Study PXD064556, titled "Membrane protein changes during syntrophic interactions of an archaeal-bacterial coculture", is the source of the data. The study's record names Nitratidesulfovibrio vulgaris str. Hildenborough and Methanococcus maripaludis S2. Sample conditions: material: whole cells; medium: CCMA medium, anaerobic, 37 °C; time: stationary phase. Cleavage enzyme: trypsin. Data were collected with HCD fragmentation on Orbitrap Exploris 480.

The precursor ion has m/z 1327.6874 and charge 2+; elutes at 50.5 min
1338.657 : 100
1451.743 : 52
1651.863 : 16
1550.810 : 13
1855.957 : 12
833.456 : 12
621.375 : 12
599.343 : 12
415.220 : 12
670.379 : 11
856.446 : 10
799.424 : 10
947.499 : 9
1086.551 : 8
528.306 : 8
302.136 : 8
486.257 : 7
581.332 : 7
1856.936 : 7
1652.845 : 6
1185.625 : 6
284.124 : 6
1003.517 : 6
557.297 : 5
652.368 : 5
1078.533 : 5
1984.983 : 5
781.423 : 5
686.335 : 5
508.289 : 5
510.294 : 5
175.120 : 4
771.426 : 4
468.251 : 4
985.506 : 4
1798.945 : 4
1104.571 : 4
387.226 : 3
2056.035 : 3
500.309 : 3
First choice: ATEILAAEGFTVLPYMNPDLYVAR
How sure: near certain
Monoisotopic mass: 2653.3462 Da
Error: +5.3 ppm
Explained intensity: 92%
Cleavages seen: 17 of 23
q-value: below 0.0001
Protein: Thiazole synthase (thiG, Q72AA3)
Residues: 123-146
Taxon: Nitratidesulfovibrio vulgaris
Peak labels:
1338.657 : 100 = y11
1451.743 : 52 = y12
1651.863 : 16 = y14
1550.810 : 13 = y13
1855.957 : 12 = y16
833.456 : 12 = y7
621.375 : 12 = y5
599.343 : 12 = b6
415.220 : 12 = b4
670.379 : 11 = b7
856.446 : 10 = b9
799.424 : 10 = b8
947.499 : 9 = y8
1086.551 : 8 = b11-H2O
528.306 : 8 = b5
302.136 : 8 = b3
486.257 : 7 = n/a
581.332 : 7 = b6-H2O
1856.936 : 7 = n/a
1652.845 : 6 = n/a
1185.625 : 6 = b12-H2O
284.124 : 6 = b3-H2O
1003.517 : 6 = b10
557.297 : 5 = n/a
652.368 : 5 = b7-H2O
1078.533 : 5 = y9
1984.983 : 5 = y17
781.423 : 5 = b8-H2O
686.335 : 5 = n/a
508.289 : 5 = y4
510.294 : 5 = b5-H2O
175.120 : 4 = y1
771.426 : 4 = a8
468.251 : 4 = n/a
985.506 : 4 = b10-H2O
1798.945 : 4 = y15
1104.571 : 4 = b11
387.226 : 3 = a4
2056.035 : 3 = y18
500.309 : 3 = a5